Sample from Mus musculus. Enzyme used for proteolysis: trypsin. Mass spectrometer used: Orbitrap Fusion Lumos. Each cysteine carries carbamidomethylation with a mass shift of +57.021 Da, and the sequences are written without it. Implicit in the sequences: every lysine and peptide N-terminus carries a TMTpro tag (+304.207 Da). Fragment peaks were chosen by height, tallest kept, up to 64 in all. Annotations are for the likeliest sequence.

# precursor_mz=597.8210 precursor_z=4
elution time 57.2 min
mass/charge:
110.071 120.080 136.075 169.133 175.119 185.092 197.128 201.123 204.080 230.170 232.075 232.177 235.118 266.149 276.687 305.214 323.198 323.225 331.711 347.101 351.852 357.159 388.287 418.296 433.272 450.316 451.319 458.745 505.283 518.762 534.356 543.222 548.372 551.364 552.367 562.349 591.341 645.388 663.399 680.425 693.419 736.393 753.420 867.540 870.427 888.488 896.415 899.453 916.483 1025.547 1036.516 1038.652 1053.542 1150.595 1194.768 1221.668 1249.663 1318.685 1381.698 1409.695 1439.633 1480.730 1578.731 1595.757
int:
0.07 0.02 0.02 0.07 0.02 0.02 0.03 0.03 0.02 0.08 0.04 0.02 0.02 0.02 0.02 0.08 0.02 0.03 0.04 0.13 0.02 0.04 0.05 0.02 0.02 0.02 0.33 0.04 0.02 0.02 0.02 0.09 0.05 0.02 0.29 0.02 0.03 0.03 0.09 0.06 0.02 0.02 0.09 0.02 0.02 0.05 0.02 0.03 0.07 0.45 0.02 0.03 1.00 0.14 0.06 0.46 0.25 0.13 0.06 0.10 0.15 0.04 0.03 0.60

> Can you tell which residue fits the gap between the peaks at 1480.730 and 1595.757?
Peak-to-peak difference 115.027; matches aspartate (D), residue mass 115.027.

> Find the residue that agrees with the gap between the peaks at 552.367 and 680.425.
The interval measures 128.058 and matches glutamine (Q), residue mass 128.059.

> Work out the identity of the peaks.
451.32 (y1 +K) | 552.37 (y2 +T) | 276.69 (y2^2) | 680.43 (y3 +Q) | 753.42 (b3 +RYE) | 916.48 (b4 +Y) | 458.75 (b4^2) | 1053.54 (b5 +H) | 351.85 (b5^3) | 1150.60 (b6 +P) | 1249.66 (b7 +V) | 1409.70 (b8 +C) | 1480.73 (b9 +A) | 1595.76 (b10 +D) | 534.36 (y2-H2O) | 663.40 (y3-NH3) | 331.71 (y3-H2O^2) | 736.39 (b3-NH3) | 899.45 (b4-NH3) | 1036.52 (b5-NH3) | 518.76 (b5-NH3^2) | 1578.73 (b10-NH3) | 888.49 (a4) | 1025.55 (a5) | 1221.67 (a7) | 1381.70 (a8) | 169.13 (internal PV-CO) | 197.13 (internal PV) | 204.08 (internal CA-CO) | 232.08 (internal CA) | 235.12 (internal HP) | 347.10 (internal CAD) | 357.16 (internal PVC) | 543.22 (internal PVCAD) | 110.07 (H immonium) | 136.08 (Y immonium) | 305.21 (cleaved tag)

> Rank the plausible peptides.
RYEYHPVCADLQTK
Assignment confidence: 99%
Lower-ranked matches: none found

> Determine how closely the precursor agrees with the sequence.
Error in ppm: -0.2 (calculated m/z 597.8211).

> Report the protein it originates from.
MICOS complex subunit Mic19 (Chchd3, Q9CRB9), residues 176 to 189.

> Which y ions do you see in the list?
y1, y2 and y3.